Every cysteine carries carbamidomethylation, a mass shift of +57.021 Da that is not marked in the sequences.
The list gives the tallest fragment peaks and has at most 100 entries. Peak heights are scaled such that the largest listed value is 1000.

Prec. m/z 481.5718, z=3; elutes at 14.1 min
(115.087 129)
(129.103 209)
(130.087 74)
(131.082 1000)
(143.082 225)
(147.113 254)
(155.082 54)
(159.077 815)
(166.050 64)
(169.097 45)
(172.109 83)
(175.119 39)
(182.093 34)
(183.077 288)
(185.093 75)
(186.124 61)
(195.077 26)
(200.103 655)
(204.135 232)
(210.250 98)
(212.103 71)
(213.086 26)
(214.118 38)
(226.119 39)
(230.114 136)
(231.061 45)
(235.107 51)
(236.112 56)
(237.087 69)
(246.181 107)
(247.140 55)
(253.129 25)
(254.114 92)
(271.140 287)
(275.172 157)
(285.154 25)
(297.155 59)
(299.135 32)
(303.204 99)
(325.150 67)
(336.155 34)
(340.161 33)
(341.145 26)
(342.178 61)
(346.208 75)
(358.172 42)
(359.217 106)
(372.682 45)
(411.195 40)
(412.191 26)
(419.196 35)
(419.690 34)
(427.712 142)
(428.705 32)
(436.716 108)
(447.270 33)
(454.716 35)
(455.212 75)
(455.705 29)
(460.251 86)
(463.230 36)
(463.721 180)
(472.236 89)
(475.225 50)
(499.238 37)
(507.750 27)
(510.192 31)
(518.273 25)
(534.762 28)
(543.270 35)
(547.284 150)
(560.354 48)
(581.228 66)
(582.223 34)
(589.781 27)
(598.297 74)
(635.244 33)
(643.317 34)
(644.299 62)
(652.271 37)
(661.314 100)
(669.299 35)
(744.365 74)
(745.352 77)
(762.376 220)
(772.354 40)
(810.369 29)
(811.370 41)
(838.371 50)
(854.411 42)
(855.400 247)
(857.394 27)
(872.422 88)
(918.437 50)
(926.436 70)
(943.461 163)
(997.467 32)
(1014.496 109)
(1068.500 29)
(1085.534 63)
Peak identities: 147.113 y1 +K, 204.135 y2 +G, 275.172 y3 +A, 346.208 y4 +A, 460.251 y5 +N, 547.284 y6 +S, 744.365 y8 +T[Dehydrated]N, 372.682 y8 2+, 872.422 y9 +Q, 436.716 y9 2+, 943.461 y10 +A, 472.236 y10 2+, 1014.496 y11 +A, 507.750 y11 2+, 1085.534 y12 +A, 543.270 y12 2+, 159.077 b2 +SA, 230.114 b3 +A, 358.172 b4 +Q, 129.103 y1-H2O, 130.087 y1-NH3, 186.124 y2-H2O, 643.317 y7-H2O, 644.299 y7-NH3, 854.411 y9-H2O, 855.400 y9-NH3, 427.712 y9-H2O 2+, 926.436 y10-NH3, 463.230 y10-H2O 2+, 463.721 y10-NH3 2+, 997.467 y11-NH3, 499.238 y11-NH3 2+, 1068.500 y12-NH3, 534.762 y12-NH3 2+, 598.297 y13-H2O 2+, 212.103 b3-H2O, 340.161 b4-H2O, 341.145 b4-NH3, 411.195 b5-H2O, 131.082 a2, 115.087 AA-CO internal, 143.082 AA internal, 172.109 AQ-CO internal, 200.103 AQ internal, 214.118 AAA internal, 271.140 AAQ internal, 342.178 AAQA internal
Sequence: SAAQAAAQT[Dehydrated]NSNAAGK
Certainty: low, 55%
Other contenders: none close
Neutral mass: 1441.694 Da

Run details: The sample comes from Homo sapiens. The digesting enzyme was trypsin. Acquisition details: instrument LTQ Orbitrap, fragmentation HCD.